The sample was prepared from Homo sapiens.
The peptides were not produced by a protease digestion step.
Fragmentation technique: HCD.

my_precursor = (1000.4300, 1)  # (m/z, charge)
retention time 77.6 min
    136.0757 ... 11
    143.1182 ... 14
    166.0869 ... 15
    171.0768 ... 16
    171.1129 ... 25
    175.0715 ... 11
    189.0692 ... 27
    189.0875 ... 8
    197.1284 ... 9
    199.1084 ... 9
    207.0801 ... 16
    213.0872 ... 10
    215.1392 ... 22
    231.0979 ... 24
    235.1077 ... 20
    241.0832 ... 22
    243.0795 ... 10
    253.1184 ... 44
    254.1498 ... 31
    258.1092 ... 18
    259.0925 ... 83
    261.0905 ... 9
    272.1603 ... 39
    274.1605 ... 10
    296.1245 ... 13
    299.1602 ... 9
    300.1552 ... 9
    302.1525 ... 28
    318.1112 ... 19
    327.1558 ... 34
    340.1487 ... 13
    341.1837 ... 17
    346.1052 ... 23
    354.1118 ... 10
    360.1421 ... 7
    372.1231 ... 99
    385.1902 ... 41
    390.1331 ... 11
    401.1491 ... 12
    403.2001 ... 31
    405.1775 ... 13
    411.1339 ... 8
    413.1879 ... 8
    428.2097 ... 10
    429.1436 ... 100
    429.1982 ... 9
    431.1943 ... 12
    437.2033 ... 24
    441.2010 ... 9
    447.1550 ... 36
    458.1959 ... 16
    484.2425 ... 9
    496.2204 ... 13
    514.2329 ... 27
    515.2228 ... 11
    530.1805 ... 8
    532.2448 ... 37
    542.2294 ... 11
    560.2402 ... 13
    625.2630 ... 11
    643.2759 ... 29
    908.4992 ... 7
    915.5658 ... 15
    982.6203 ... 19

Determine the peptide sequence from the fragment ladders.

The precursor is at m/z 1000.4300, its charge is 1+, and its neutral mass is 999.423 Da.

y ladder, read from the C-terminal end, beginning with water plus a proton (19.018):
y1 166.0869: +147.0691 = F
y2 253.1184: +87.0315 = S
y3 340.1487: +87.0303 = S
y4 441.2010: +101.0523 = T
Delta mass, final y ion to intact peptide (MH+): 559.23 = a gap, left open

b series | from N-terminus | start H+ (1.007):
b2 259.0925: +258.0852 = a mass that would fit E + E
b3 390.1331: +131.0406 = M
b4 447.1550: +57.0219 = G
b5 560.2402: +113.0852 = L/I

Reading, N- to C-terminus: (258.0852 Da)MGLTSSF (unresolved stretches are given as masses). Read L as L or I.

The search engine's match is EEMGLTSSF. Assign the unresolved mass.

258.0852: EE, 258.085 by calculation
The whole peptide comes to 999.422 Da, against 999.423 measured.

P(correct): 99%
Identified fragments:
| m/z | ion |
|---|---|
| 166.0869 | y1 |
| 253.1184 | y2 |
| 340.1487 | y3 |
| 441.2010 | y4 |
| 259.0925 | b2 |
| 390.1331 | b3 |
| 447.1550 | b4 |
| 560.2402 | b5 |
| 235.1077 | y2-H2O |
| 429.1436 | b4-H2O |
| 542.2294 | b5-H2O |
| 643.2759 | b6-H2O |
| 231.0979 | a2 |
| 532.2448 | a5 |
| 254.1498 | GLT-H2O internal |
| 272.1603 | GLT internal |
| 302.1525 | MGL internal |
| 318.1112 | EMG internal |
| 403.2001 | MGLT internal |
| 431.1943 | EMGL internal |